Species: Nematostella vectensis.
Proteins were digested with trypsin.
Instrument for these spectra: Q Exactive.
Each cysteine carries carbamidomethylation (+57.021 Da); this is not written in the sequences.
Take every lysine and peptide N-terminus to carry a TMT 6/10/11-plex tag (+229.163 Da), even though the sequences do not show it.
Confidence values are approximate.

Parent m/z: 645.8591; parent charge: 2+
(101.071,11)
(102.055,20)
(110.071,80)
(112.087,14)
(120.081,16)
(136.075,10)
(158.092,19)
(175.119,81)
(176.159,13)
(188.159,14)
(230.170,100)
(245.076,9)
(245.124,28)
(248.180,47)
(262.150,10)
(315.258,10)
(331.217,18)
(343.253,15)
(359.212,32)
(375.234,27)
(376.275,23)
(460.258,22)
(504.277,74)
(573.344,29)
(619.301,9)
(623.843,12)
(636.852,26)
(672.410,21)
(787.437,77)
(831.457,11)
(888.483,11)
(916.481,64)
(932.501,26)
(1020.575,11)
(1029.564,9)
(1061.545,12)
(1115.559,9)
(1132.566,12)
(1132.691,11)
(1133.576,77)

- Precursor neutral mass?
  Neutral mass = 2 × (m/z − 1.00728) = 1289.704 Da.

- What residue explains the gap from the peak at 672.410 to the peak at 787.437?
  Observed difference: 115.027. Matching residue: aspartate (D). Residue mass: 115.027.

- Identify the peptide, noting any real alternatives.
  ETLVDEISR
ID confidence: very high

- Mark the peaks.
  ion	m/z
y1+	175.119
y2+	262.150
y3+	375.234
y4+	504.277
y5+	619.301
y7+	831.457
y8+	932.501
b1+	359.212
b2+	460.258
b3+	573.344
b4+	672.410
b5+	787.437
b6+	916.481
b7+	1029.564
y1-NH3+	158.092
y2-NH3+	245.124
a1+	331.217
a6+	888.483
precursor-H2O++	636.852
internal-DE	245.076
immonium E	102.055
immonium R-NH3	112.087
whole tag	230.170

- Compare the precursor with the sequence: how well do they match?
  Calculated m/z: 645.8588; error: +0.5 ppm.